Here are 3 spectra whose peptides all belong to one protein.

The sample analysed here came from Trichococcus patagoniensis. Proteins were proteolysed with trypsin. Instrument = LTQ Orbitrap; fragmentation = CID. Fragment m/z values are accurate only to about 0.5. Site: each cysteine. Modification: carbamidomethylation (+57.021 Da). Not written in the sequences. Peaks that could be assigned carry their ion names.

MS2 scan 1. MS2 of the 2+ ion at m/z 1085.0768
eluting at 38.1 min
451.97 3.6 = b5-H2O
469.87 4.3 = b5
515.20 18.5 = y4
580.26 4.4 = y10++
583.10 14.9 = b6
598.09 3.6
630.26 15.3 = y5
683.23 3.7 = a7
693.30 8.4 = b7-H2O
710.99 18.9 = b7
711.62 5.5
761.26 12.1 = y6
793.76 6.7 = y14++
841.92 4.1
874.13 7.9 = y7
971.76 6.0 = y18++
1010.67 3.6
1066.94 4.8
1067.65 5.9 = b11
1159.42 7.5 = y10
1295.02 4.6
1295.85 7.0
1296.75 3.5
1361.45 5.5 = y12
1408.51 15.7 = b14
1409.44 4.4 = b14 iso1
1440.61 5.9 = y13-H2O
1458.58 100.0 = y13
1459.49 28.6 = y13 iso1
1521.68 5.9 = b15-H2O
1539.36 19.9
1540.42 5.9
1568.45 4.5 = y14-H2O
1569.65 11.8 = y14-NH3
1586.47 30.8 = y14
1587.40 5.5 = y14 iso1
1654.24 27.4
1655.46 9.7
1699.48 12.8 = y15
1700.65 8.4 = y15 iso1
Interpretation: ILSGVIQPTTGDIIMDPNER
Reliability: 99%

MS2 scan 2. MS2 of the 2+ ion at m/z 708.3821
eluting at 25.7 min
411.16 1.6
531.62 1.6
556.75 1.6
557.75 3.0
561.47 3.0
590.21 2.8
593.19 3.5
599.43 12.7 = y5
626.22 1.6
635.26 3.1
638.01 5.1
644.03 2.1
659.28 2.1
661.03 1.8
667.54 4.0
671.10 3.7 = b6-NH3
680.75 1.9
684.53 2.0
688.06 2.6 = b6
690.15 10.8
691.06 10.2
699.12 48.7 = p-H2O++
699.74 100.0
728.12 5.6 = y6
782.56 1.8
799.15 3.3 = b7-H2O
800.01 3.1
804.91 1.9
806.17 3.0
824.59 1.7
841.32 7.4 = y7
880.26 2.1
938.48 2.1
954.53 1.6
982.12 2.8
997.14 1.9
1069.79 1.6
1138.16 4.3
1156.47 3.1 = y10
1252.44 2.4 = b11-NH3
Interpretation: QMSDLLEPQKVK
Reliability: 99%

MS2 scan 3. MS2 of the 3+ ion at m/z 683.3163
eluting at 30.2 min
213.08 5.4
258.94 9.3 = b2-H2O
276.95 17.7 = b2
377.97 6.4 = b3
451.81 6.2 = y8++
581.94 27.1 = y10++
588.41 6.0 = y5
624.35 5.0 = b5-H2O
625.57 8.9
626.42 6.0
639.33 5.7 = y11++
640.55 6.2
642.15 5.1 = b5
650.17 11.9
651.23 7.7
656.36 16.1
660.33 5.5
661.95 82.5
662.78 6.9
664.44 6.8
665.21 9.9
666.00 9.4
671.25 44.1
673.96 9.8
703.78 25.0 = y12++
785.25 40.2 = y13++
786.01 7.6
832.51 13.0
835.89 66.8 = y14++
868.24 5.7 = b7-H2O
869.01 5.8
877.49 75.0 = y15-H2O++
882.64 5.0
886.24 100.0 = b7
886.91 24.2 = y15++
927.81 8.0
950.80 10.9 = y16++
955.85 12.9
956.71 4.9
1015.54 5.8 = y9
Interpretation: M[Oxidation]ETTYEDFLADKDVQAR
Reliability: 99%

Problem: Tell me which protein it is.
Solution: ATPase subunit of ABC transporter with duplicated ATPase domains (C8U37_1239, A0A2T5IBQ4).

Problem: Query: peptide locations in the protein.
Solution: ILSGVIQPTTGDIIMDPNER (46-65), QMSDLLEPQKVK (152-163), METTYEDFLADKDVQAR (519-535).

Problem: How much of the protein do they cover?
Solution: Sequence coverage is 9% (49 of 544 residues).